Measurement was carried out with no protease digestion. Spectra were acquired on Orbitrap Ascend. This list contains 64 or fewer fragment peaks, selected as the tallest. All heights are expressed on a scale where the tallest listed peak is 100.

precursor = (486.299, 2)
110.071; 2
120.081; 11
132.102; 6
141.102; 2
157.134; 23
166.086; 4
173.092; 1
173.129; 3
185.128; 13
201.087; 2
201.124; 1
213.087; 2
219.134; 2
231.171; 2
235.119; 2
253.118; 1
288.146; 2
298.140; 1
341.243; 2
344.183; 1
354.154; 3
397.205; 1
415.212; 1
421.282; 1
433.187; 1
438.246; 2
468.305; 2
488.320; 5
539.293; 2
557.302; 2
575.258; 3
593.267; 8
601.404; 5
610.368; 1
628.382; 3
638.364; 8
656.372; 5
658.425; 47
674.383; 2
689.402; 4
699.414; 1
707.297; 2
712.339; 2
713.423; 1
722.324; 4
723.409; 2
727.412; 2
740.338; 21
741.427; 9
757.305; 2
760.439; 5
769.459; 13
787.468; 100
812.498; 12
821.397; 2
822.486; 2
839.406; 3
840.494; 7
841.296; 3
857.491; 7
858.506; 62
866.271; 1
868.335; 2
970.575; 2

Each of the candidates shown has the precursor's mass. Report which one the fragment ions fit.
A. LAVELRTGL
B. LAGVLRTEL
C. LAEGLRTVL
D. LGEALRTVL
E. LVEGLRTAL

C, that is, LAEGLRTVL.

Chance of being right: 0.99
Fragment annotation: 132.102 = y(1)+; 231.171 = y(2)+; 488.320 = y(4)+; 601.404 = y(5)+; 658.425 = y(6)+; 787.468 = y(7)+; 858.506 = y(8)+; 185.128 = b(2)+; 741.427 = b(7)+; 840.494 = b(8)+; 769.459 = y(7)-H2O+; 723.409 = b(7)-H2O+; 822.486 = b(8)-H2O+; 157.134 = a(2)+; 812.498 = a(8)+; 173.092 = int AE-CO; 173.129 = int TV-CO; 201.087 = int AE; 201.124 = int TV